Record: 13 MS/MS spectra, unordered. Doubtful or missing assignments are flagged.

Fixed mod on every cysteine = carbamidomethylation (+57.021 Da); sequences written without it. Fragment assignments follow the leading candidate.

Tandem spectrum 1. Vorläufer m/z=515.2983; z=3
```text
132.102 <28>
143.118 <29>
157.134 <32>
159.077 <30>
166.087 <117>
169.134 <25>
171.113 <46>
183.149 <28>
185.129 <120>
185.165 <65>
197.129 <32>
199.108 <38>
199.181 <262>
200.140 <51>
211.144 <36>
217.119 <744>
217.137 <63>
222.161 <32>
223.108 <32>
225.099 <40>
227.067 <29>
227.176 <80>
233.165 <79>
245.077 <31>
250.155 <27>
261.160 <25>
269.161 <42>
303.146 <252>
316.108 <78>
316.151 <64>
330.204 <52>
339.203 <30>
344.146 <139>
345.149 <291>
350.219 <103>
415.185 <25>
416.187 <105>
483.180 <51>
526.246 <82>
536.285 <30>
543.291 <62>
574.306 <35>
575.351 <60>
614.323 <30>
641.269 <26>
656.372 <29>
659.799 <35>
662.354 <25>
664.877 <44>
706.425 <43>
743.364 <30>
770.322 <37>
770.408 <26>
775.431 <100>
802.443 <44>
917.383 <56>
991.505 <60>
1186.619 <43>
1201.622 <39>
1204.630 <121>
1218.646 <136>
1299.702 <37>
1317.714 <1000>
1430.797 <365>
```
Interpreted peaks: 132.10 -> y1, 575.35 -> y5, 775.43 -> y7, 991.51 -> y9, 574.31 -> y10++, 1218.65 -> y11, 1317.71 -> y12, 1430.80 -> y13, 227.18 -> b2, 1299.70 -> b12, 1201.62 -> y11-NH3, 199.18 -> a2
Leading candidate: IIVARTDAESSRLL (0.99)
Calculated monoisotopic mass: 1542.8730 Da
Mass error: +0.1 ppm
Matched intensity: 37%
From protein: Bifunctional glyoxylate cycle protein (icl-1, Q10663)
Residues: 223-236

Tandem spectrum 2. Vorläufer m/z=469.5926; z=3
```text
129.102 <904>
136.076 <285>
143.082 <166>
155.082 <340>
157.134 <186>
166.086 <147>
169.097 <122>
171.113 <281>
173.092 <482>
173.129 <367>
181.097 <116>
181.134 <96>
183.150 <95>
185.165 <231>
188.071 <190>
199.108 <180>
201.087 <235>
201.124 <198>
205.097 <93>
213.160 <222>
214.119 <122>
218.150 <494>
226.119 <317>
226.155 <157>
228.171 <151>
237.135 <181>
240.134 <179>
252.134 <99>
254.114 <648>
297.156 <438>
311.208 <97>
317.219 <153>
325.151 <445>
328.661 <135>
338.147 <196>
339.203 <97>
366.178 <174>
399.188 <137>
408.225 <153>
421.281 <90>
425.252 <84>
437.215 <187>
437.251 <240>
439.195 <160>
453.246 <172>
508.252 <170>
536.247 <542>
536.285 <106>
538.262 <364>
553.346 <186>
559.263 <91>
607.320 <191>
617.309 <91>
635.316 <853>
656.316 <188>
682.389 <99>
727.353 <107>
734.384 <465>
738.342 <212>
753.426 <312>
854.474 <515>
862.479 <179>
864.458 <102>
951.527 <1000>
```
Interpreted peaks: 218.15 -> y2, 317.22 -> y3, 553.35 -> y5, 682.39 -> y6, 753.43 -> y7, 854.47 -> y8, 951.53 -> y9, 201.09 -> b2, 201.12 -> y2-NH3, 254.11 -> b3-H2O, 325.15 -> b4-H2O, 173.09 -> a2, 214.12 -> internal-AAA, 338.15 -> internal-AEH, 366.18 -> internal-EHV, 399.19 -> internal-PTAE, 437.22 -> internal-AEHV, 439.20 -> internal-TAEH, 536.25 -> internal-PTAEH, 635.32 -> internal-PTAEHV
Leading candidate: EAAALPTAEHVVKA (0.99)
Calculated monoisotopic mass: 1405.7565 Da
Mass error: -0.4 ppm
Matched intensity: 45%
From protein: Pyruvate dehydrogenase E1 component subunit beta, mitochondrial (pdhb-1, O44451)
Residues: 331-344

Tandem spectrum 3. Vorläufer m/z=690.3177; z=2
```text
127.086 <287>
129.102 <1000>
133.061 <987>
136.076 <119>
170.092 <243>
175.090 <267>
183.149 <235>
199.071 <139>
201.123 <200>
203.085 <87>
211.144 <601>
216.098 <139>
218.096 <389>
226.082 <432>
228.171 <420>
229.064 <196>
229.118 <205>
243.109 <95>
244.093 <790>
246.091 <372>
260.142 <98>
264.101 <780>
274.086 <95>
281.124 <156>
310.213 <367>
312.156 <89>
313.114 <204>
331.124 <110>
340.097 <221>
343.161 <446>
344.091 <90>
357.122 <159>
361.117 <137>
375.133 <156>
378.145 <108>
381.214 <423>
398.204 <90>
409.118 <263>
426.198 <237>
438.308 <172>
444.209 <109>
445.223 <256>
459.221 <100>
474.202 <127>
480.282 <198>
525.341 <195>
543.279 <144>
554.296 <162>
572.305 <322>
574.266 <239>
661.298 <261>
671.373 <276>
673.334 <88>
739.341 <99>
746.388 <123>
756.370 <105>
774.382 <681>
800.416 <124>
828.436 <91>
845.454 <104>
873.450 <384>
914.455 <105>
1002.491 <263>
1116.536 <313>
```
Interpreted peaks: 133.06 -> y1, 264.10 -> y2, 378.15 -> y3, 203.09 -> b2, 445.22 -> b4, 574.27 -> b5, 661.30 -> b6, 774.38 -> b7, 873.45 -> b8, 1002.49 -> b9, 1116.54 -> b10, 246.09 -> y2-H2O, 361.12 -> y3-NH3, 756.37 -> b7-H2O, 175.09 -> a2, 746.39 -> a7, 845.45 -> a8, 313.11 -> internal-NES-H2O, 331.12 -> internal-NES, 343.16 -> internal-VEN, 357.12 -> internal-ENM-H2O, 375.13 -> internal-ENM, 444.21 -> internal-NESL, 459.22 -> internal-KNES, 474.20 -> internal-VENM
Leading candidate: AMKNESLVENMN (0.99)
Calculated monoisotopic mass: 1378.6221 Da
Mass error: -0.9 ppm
Matched intensity: 42%
From protein: Uncharacterized protein B0035.15 (B0035.15, Q17439)
Residues: 57-68

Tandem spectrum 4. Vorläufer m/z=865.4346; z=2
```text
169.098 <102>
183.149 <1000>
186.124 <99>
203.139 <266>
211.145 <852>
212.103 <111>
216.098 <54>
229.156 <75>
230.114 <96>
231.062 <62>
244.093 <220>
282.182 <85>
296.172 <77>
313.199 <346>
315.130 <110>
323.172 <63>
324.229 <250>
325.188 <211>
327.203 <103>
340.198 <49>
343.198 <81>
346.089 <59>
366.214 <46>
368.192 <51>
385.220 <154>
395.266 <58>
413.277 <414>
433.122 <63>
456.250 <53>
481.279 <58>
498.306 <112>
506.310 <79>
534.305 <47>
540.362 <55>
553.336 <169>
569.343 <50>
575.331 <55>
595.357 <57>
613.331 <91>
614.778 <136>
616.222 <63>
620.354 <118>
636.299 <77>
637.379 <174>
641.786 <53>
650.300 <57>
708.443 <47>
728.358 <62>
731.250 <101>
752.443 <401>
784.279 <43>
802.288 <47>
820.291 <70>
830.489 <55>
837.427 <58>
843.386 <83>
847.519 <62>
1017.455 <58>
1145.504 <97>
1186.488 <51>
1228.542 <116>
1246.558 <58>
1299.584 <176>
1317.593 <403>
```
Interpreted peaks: 203.14 -> y2, 413.28 -> y4, 186.12 -> b2, 385.22 -> b4, 498.31 -> b5, 613.33 -> b6, 728.36 -> b7, 843.39 -> b8, 1017.46 -> b10, 1145.50 -> b11, 1246.56 -> b12, 1317.59 -> b13, 395.27 -> y4-H2O, 169.10 -> b2-NH3, 296.17 -> b3-H2O, 368.19 -> b4-NH3, 481.28 -> b5-NH3, 1228.54 -> b12-H2O, 614.78 -> b12-H2O++, 1299.58 -> b13-H2O, 650.30 -> b13-H2O++, 282.18 -> internal-API, 324.23 -> internal-PIL, 346.09 -> internal-DDD, 433.12 -> internal-DDDS
Leading candidate: GKQAIDDDSSQTAPILA (0.99)
Calculated monoisotopic mass: 1728.8530 Da
Mass error: +0.9 ppm
Matched intensity: 37%
From protein: Electron transfer flavoprotein subunit beta (etfb-1, Q9TXI4)
Residues: 120-136

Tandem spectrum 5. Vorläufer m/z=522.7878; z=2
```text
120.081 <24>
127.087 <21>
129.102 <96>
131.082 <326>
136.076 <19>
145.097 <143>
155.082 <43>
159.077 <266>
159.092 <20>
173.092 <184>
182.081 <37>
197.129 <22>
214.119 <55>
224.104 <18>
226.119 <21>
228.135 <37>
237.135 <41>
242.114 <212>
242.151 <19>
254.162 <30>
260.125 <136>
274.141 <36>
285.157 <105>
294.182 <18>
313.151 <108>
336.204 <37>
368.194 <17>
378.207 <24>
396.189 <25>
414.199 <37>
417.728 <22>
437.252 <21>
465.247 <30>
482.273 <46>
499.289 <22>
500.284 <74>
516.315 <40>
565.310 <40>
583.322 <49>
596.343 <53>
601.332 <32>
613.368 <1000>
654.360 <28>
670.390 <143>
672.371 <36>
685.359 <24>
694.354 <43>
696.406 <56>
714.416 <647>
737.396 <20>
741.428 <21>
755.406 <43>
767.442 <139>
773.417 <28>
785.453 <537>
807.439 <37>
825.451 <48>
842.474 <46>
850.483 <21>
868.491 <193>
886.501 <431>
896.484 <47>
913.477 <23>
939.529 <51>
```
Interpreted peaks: 516.32 -> y4, 613.37 -> y5, 714.42 -> y6, 785.45 -> y7, 886.50 -> y8, 159.08 -> b2, 260.13 -> b3, 685.36 -> b7, 913.48 -> b9, 499.29 -> y4-NH3, 596.34 -> y5-NH3, 696.41 -> y6-H2O, 767.44 -> y7-H2O, 868.49 -> y8-H2O, 939.53 -> y9-H2O, 242.11 -> b3-H2O, 313.15 -> b4-H2O, 414.20 -> b5-H2O, 131.08 -> a2, 145.10 -> internal-AT-CO, 155.08 -> internal-AT-H2O, 173.09 -> internal-AT, 254.16 -> internal-PR, 274.14 -> internal-TAT, 482.27 -> internal-PRVE
Leading candidate: SATATPRVEL (0.99)
Calculated monoisotopic mass: 1043.5611 Da
Mass error: -0.1 ppm
Matched intensity: 76%
From protein: Ribosome production factor 2 homolog (Y54E10A.10, Q9N3F0)
Residues: 203-212

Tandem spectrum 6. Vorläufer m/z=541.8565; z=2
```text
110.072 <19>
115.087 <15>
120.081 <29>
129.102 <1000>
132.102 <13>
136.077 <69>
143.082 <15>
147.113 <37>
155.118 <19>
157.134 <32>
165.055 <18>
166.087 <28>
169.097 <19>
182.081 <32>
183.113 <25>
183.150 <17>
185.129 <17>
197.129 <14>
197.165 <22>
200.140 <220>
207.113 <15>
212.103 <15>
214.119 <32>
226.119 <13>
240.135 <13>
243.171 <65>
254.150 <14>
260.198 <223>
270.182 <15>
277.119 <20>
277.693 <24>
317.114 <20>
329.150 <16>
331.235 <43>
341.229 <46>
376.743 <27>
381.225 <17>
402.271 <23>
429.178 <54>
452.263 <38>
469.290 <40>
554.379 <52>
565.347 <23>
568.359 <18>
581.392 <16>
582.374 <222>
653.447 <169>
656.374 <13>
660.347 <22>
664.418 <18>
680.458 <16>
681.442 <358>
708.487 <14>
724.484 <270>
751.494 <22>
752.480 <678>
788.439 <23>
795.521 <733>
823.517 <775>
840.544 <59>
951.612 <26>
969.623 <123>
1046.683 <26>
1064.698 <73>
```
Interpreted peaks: 132.10 -> y1, 260.20 -> y2, 331.24 -> y3, 402.27 -> y4, 185.13 -> b2, 341.23 -> b3, 469.29 -> b5, 582.37 -> b6, 681.44 -> b7, 752.48 -> b8, 376.74 -> b8++, 823.52 -> b9, 951.61 -> b10, 243.17 -> y2-NH3, 381.23 -> b4-NH3, 452.26 -> b5-NH3, 565.35 -> b6-NH3, 664.42 -> b7-NH3, 157.13 -> a2, 554.38 -> a6, 653.45 -> a7, 724.48 -> a8, 795.52 -> a9, 115.09 -> internal-AA-CO, 143.08 -> internal-AA, 200.14 -> internal-AK
Leading candidate: AIRGAIVAAKL (0.99)
Calculated monoisotopic mass: 1081.6972 Da
Mass error: +1.2 ppm
Matched intensity: 67%
From protein: Small ribosomal subunit protein uS5 (rps-2, P51403)
Residues: 146-156

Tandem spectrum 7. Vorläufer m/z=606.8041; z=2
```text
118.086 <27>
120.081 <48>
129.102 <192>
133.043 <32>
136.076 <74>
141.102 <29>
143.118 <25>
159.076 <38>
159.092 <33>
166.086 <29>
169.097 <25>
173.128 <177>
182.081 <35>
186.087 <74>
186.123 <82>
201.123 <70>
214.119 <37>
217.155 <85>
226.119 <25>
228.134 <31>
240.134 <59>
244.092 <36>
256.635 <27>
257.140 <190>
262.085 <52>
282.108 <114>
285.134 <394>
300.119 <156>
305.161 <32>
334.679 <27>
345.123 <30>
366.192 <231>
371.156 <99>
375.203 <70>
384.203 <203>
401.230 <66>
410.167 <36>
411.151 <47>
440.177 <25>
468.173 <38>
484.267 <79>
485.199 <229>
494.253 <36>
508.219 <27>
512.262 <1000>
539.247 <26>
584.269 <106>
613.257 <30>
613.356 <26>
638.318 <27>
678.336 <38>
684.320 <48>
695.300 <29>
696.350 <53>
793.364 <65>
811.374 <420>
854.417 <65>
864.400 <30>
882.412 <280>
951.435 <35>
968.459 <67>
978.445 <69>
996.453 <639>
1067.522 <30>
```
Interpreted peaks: 118.09 -> y1, 217.16 -> y2, 285.13 -> b2, 384.20 -> b3, 512.26 -> b4, 305.16 -> b5++, 696.35 -> b6, 811.37 -> b7, 882.41 -> b8, 996.45 -> b9, 684.32 -> y7-NH3, 366.19 -> b3-H2O, 494.25 -> b4-H2O, 678.34 -> b6-H2O, 793.36 -> b7-H2O, 864.40 -> b8-H2O, 978.45 -> b9-H2O, 257.14 -> a2, 484.27 -> a4, 854.42 -> a8, 968.46 -> a9, 186.09 -> internal-AN, 186.12 -> internal-NV-CO, 214.12 -> internal-NV, 226.12 -> internal-QP, 228.13 -> internal-VQ, 282.11 -> internal-PSD-H2O, 300.12 -> internal-PSD, 371.16 -> internal-PSDA, 375.20 -> internal-FVQ, 485.20 -> internal-PSDAN, 584.27 -> internal-PSDANV, 120.08 -> immonium F
Leading candidate: HFVQPSDANVV (0.99)
Calculated monoisotopic mass: 1211.5935 Da
Mass error: +0.1 ppm
Matched intensity: 78%
From protein: Translocon-associated protein subunit alpha (trap-1, Q95XT5)
Residues: 54-64

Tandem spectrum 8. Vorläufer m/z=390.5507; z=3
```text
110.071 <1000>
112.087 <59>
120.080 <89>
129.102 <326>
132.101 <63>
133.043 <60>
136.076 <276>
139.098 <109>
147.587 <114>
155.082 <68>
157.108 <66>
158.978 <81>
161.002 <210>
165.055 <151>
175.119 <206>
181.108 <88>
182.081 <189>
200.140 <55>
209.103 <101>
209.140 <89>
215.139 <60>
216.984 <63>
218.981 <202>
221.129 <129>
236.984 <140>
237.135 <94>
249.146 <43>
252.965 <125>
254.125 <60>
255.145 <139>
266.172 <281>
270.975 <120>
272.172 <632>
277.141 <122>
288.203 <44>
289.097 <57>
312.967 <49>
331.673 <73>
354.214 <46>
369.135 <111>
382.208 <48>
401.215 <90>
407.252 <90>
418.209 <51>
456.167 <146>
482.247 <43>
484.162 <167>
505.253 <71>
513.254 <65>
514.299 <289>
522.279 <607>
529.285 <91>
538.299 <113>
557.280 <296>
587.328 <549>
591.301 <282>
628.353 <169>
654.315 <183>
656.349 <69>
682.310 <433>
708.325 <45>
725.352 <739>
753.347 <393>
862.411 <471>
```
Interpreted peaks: 175.12 -> y1, 272.17 -> y2, 401.22 -> y3, 514.30 -> y4, 557.28 -> b5, 656.35 -> b6, 157.11 -> y1-H2O, 255.15 -> y2-NH3, 254.13 -> b2-NH3, 482.25 -> b4-H2O, 529.29 -> a5, 628.35 -> a6, 112.09 -> immonium R-NH3
Leading candidate: NRQTGVIEPR (0.99)
Calculated monoisotopic mass: 1168.6313 Da
Mass error: -0.9 ppm
Matched intensity: 19%
From protein: Endoribonuclease endu-1 (endu-1, Q21109)
Residues: 96-105

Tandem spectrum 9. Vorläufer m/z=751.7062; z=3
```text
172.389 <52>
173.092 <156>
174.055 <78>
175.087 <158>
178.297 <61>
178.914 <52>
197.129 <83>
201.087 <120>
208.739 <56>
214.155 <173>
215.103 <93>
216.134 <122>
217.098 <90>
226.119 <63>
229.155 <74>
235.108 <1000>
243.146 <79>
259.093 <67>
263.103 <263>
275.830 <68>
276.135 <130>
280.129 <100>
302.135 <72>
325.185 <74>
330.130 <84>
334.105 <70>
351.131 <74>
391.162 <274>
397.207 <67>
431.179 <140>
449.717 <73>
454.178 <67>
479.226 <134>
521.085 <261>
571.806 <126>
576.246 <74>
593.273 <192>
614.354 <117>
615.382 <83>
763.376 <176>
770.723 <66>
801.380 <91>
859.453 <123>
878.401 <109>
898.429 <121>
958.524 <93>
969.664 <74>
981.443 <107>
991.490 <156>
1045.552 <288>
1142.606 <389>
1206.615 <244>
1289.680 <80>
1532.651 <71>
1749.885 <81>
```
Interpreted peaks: 351.13 -> y2, 479.23 -> y3, 593.27 -> y4, 763.38 -> y6, 878.40 -> y7, 991.49 -> y8, 1206.62 -> y10, 1749.89 -> y15, 263.10 -> b2, 391.16 -> b3, 334.11 -> y2-NH3, 576.25 -> y4-NH3, 235.11 -> a2, 302.14 -> internal-TAE, 330.13 -> internal-AEE, 431.18 -> internal-TAEE
Leading candidate: DFQLTAEEISKIDGINKNW(diox) (0.90)
Calculated monoisotopic mass: 2252.0961 Da
Mass error: +0.3 ppm
Matched intensity: 43%
From protein: NADP-dependent oxidoreductase domain-containing protein (CELE_Y39G8B.1, Q9NAI5)
Residues: 277-295

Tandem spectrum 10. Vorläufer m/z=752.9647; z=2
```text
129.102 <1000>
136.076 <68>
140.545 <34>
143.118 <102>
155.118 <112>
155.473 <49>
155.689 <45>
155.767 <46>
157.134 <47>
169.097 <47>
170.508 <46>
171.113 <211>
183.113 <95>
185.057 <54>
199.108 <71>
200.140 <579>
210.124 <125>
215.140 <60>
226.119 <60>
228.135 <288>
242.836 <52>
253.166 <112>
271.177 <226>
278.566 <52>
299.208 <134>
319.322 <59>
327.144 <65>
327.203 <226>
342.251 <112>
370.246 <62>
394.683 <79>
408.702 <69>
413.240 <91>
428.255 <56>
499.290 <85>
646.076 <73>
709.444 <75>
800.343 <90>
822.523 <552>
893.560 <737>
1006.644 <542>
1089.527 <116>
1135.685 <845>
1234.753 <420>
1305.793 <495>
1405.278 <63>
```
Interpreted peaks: 822.52 -> y8, 893.56 -> y9, 1006.64 -> y10, 1135.69 -> y11, 1234.75 -> y12, 1305.79 -> y13, 200.14 -> b2, 271.18 -> b3, 370.25 -> b4, 499.29 -> b5, 183.11 -> b2-NH3, 253.17 -> b3-H2O, 342.25 -> a4, 143.12 -> internal-AV-CO, 169.10 -> internal-AP, 171.11 -> internal-AV, 228.14 -> internal-VAG, 299.21 -> internal-KAV, 413.24 -> internal-AVEI
Leading candidate: AKAVEIAPRPVAGLL (0.90)
Calculated monoisotopic mass: 1503.9137 Da
Mass error: +0.8 ppm
Matched intensity: 66%
From protein: Large ribosomal subunit protein eL13 (rpl-13, P91128)
Residues: 41-55

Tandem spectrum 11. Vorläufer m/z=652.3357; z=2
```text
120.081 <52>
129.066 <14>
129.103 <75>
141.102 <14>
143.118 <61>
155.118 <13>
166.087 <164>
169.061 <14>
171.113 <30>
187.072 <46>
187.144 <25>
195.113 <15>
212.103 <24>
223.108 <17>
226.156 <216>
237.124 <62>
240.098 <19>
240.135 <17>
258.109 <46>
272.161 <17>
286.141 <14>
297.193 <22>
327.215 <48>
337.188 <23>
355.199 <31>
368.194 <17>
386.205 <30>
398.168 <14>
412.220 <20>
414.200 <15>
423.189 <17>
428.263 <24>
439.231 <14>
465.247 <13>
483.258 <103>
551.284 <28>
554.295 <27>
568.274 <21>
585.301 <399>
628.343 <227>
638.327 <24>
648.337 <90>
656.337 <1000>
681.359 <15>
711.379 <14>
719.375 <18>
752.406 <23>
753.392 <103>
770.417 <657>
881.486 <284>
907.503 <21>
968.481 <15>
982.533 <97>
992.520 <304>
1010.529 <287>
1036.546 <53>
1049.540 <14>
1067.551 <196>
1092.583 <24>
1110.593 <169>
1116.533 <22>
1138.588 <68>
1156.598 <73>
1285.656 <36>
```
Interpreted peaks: 166.09 -> y1, 237.12 -> y2, 423.19 -> y4, 551.28 -> y5, 648.34 -> y6, 719.38 -> y7, 171.11 -> b2, 327.22 -> b3, 585.30 -> b5, 656.34 -> b6, 753.39 -> b7, 881.49 -> b8, 1010.53 -> b9, 1067.55 -> b10, 1138.59 -> b11, 1116.53 -> y10-NH3, 439.23 -> b4-NH3, 568.27 -> b5-NH3, 638.33 -> b6-H2O, 368.19 -> b7-H2O++, 992.52 -> b9-H2O, 1049.54 -> b10-H2O, 143.12 -> a2, 628.34 -> a6, 982.53 -> a9, 1110.59 -> a11, 129.07 -> internal-GA, 169.06 -> internal-EG-H2O, 187.07 -> internal-EG, 226.16 -> internal-PK, 240.10 -> internal-EGA-H2O, 258.11 -> internal-EGA, 297.19 -> internal-APK, 337.19 -> internal-PKE-H2O, 355.20 -> internal-PKE, 386.21 -> internal-KEGA, 412.22 -> internal-PKEG, 483.26 -> internal-PKEGA, 120.08 -> immonium F
Leading candidate: AVREEAPKEGAF (0.99)
Calculated monoisotopic mass: 1302.6568 Da
Mass error: +0.0 ppm
Matched intensity: 78%
From protein: Fcf2 pre-rRNA processing C-terminal domain-containing protein (CELE_Y49F6B.2, Q9N4U1)
Residues: 52-63

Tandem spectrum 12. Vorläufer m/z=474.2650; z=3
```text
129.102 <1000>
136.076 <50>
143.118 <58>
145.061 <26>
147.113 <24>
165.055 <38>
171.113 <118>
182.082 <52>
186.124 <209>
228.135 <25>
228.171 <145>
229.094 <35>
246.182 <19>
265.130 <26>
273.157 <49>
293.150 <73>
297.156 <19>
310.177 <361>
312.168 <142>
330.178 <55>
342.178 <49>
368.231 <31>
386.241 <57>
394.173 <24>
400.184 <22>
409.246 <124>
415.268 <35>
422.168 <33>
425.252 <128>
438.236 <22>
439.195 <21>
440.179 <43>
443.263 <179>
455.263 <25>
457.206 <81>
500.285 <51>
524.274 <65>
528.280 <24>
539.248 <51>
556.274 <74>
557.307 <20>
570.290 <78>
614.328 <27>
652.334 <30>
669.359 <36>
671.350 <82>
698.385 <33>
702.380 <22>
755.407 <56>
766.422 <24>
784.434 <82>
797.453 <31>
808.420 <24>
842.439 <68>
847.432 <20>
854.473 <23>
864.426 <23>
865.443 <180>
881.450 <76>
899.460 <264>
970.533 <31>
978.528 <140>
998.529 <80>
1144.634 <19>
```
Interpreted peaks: 182.08 -> y1, 310.18 -> y2, 409.25 -> y3, 524.27 -> y4, 808.42 -> y7, 865.44 -> y8, 978.53 -> y9, 171.11 -> b2, 443.26 -> b5, 784.43 -> b9, 293.15 -> y2-NH3, 847.43 -> y8-H2O, 297.16 -> b4-H2O, 425.25 -> b5-H2O, 766.42 -> b9-H2O, 143.12 -> a2, 415.27 -> a5, 228.14 -> internal-LGG, 229.09 -> internal-GGN, 273.16 -> internal-SGK, 330.18 -> internal-GSGK, 342.18 -> internal-LGGN, 386.24 -> internal-SGKL, 400.18 -> internal-GNLD, 136.08 -> immonium Y
Leading candidate: IGSGKLGGNLDVKY (0.99)
Calculated monoisotopic mass: 1419.7722 Da
Mass error: +0.7 ppm
Matched intensity: 39%
From protein: Probable voltage-dependent anion-selective channel (vdac-1, Q21752)
Residues: 50-63

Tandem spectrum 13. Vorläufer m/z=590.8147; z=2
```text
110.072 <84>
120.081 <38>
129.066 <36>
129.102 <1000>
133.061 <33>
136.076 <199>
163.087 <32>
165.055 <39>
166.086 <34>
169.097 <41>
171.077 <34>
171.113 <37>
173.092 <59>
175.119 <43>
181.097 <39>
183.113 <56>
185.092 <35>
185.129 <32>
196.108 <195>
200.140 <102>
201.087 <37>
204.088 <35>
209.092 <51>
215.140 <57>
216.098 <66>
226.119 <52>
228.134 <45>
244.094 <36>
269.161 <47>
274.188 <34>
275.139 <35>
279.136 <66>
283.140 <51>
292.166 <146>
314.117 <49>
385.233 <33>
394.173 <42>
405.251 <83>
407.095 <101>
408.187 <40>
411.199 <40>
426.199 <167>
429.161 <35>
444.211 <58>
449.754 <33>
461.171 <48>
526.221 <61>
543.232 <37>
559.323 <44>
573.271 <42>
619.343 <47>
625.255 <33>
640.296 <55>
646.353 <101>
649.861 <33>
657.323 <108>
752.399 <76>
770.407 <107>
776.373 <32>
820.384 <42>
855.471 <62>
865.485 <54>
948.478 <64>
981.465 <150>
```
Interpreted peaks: 776.37 -> y7, 292.17 -> b2, 405.25 -> b3, 820.38 -> b7, 948.48 -> b8, 215.14 -> y2-H2O, 275.14 -> b2-NH3, 136.08 -> immonium Y
Leading candidate: YKIDENGKIT (0.60)

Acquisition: Sample organism: Caenorhabditis elegans. Protein cleavage by chymotrypsin.